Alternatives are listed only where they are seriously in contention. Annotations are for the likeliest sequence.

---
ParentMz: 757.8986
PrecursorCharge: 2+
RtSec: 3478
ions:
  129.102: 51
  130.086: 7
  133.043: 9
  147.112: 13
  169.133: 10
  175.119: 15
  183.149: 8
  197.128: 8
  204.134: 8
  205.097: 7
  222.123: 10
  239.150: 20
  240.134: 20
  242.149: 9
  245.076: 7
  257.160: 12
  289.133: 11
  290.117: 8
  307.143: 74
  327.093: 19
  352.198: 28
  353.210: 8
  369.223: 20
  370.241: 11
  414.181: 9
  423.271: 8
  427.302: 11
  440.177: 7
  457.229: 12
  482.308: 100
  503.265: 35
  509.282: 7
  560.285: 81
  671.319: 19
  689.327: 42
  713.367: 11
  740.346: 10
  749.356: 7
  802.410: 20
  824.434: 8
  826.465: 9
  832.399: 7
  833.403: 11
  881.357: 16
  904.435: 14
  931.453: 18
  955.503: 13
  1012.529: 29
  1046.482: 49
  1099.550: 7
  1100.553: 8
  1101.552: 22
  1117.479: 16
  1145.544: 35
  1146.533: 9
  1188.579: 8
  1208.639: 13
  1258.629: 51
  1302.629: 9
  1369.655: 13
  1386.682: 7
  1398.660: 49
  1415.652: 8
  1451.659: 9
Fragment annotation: 560.285 is y(5) | 307.143 is y(2) | 1258.629 is y(11) | 129.102 is y(1)-H2O | 1046.482 is y(9) | 689.327 is y(6) | 503.265 is y(4) | 1145.544 is y(10) | 1012.529 is b(9) | 239.150 is b(2)-H2O | 240.134 is b(2)-NH3 | 802.410 is y(7) | 671.319 is y(6)-H2O | 931.453 is y(8) | 1369.655 is y(12)-NH3 | 955.503 is b(8) | 1208.639 is b(11) | 147.112 is y(1) | 457.229 is y(8)-H2O 2+ | 257.160 is b(2) | 289.133 is y(2)-H2O | 370.241 is b(3) | 169.133 is int. PV-CO | 826.465 is b(7) | 414.181 is int. GPVC[Carbamidomethyl] | 133.043 is imm. C(cam) | 242.149 is int. QL | 290.117 is y(2)-NH3 | 197.128 is int. PV | 1386.682 is y(12) | 245.076 is int. DE | 130.086 is y(1)-NH3
Possible identities:
#1 KQLVDEIEGPVC[Carbamidomethyl]K	99%
Elemental formula: C65H111N17O22S
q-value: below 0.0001
Precursor neutral mass: 1513.783 Da
Residues the ladder does not order: P10-V11

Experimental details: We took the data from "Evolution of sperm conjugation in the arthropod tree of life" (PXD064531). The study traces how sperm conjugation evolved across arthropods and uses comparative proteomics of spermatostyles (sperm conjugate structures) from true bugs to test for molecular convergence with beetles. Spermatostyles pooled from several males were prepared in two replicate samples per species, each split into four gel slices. Conditions of this sample: organism: Cuerna striata; material: spermatostyles (pooled from several males); extract: SDS-PAGE gel slice, in-gel tryptic digest; fraction: gel slice 2. The digesting enzyme was trypsin. Recorded on Orbitrap Fusion Lumos.